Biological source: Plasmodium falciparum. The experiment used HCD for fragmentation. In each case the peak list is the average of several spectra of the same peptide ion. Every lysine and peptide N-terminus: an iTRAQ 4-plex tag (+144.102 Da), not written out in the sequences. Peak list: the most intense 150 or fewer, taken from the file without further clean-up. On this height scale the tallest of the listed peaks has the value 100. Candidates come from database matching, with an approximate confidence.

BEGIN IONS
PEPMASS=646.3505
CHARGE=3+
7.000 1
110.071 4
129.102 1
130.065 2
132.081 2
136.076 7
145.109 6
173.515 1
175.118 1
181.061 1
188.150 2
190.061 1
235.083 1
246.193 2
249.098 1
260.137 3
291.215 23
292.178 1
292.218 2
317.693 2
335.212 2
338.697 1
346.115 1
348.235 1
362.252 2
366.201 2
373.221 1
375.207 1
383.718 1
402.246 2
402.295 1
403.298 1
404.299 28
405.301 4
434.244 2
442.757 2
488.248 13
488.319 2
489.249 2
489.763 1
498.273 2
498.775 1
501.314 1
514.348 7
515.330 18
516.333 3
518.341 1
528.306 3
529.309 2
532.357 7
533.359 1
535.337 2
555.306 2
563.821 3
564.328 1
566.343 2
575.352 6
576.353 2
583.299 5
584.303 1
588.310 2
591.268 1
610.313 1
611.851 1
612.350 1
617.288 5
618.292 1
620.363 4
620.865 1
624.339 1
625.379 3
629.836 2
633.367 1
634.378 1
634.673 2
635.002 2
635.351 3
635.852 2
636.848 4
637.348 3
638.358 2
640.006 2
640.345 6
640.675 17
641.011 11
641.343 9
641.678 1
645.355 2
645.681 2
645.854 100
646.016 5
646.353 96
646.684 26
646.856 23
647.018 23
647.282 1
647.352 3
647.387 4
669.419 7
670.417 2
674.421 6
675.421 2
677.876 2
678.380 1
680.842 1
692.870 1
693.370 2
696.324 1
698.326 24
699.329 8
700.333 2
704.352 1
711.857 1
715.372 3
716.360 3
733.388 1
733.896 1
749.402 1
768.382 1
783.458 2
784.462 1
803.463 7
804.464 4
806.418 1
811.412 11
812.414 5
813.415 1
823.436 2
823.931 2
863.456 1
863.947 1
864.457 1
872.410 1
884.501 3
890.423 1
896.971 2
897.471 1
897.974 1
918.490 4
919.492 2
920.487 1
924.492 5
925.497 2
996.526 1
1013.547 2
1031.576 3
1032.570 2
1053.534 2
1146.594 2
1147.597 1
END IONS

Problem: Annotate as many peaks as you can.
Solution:
* 291.215 = y1
* 404.299 = y2
* 532.357 = y3
* 669.419 = y4
* 335.212 = y4 2+
* 783.458 = y5
* 884.501 = y6
* 442.757 = y6 2+
* 1013.547 = y7
* 563.821 = y8 2+
* 620.363 = y9 2+
* 677.876 = y10 2+
* 823.436 = y12 2+
* 292.178 = b1
* 583.299 = b3
* 698.326 = b4
* 811.412 = b5
* 924.492 = b6
* 1053.534 = b7
* 514.348 = y3-H2O
* 515.330 = y3-NH3
* 383.718 = y5-NH3 2+
* 434.244 = y6-NH3 2+
* 996.526 = y7-NH3
* 498.273 = y7-H2O 2+
* 611.851 = y9-NH3 2+
* 733.388 = y11-NH3 2+
* 555.306 = a3
* 640.345 = parent-H2O 3+
* 640.675 = parent-NH3 3+
* 646.353 = parent 3+
* 110.071 = imm(H)
* 136.076 = imm(Y)
* 145.109 = intact tag
* 292.218 = y1 13C
* 405.301 = y2 13C
* 498.775 = y7-H2O 2+ 13C
* 516.333 = y3-NH3 13C
* 533.359 = y3 13C
* 564.328 = y8 2+ 13C
* 584.303 = b3 13C
* 612.350 = y9-NH3 2+ 13C
* 620.865 = y9 2+ 13C
* 641.011 = parent-NH3 3+ 13C
* 641.343 = parent-NH3 3+ 13C2
* 641.678 = parent-NH3 3+ 13C3
* 646.684 = parent 3+ 13C
* 647.018 = parent 3+ 13C2
* 647.352 = parent 3+ 13C3
* 670.417 = y4 13C
* 678.380 = y10 2+ 13C
* 699.329 = b4 13C
* 700.333 = b4 13C2
* 733.896 = y11-NH3 2+ 13C
* 784.462 = y5 13C
* 812.414 = b5 13C
* 813.415 = b5 13C2
* 823.931 = y12 2+ 13C
* 925.497 = b6 13C

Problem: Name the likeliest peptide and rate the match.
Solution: FYQDLLETNHQLK
How sure: 99%

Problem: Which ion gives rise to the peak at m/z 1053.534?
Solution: The peak at m/z 1053.534 belongs to b7, i.e. the first 7 residues (FYQDLLE), charge 1+.

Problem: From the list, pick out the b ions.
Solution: b1, b3, b4, b5, b6 and b7.

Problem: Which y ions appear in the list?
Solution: y1, y2, y3, y4, y5, y6, y7, y8, y9, y10 and y12.